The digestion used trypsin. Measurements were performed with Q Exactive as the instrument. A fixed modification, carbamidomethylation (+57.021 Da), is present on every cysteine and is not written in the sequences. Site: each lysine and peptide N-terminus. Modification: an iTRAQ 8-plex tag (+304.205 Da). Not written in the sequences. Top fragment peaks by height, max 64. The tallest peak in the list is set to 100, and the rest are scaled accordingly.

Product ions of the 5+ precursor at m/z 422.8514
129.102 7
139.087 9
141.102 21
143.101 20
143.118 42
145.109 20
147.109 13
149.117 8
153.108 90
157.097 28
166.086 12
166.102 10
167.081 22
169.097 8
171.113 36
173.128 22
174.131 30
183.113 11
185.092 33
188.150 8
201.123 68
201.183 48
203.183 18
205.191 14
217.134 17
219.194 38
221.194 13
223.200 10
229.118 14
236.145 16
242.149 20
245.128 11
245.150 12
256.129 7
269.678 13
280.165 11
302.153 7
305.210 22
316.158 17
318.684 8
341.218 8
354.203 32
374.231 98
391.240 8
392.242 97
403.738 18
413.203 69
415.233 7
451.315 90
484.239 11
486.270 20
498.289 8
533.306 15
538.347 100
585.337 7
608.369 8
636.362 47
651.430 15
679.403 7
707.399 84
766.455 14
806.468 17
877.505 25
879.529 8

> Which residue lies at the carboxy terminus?
Lysine (K).

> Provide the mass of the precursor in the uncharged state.
By the relation M = (m/z − 1.00728) × 5, M is 2109.221 Da.

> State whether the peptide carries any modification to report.
Negative.

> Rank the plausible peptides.
SPFTVGVAAPLDLSK
Confidence: very strong, 99%

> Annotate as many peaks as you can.
451.315	y1+
538.347	y2+
269.678	y2++
651.430	y3+
766.455	y4+
392.242	b1+
636.362	b3+
608.369	a3+
242.149	int. VAA
305.210	cleaved tag

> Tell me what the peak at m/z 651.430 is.
m/z 651.430 = y3+; the last 3 residues (LSK), charge 1+.

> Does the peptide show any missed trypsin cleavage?
None present.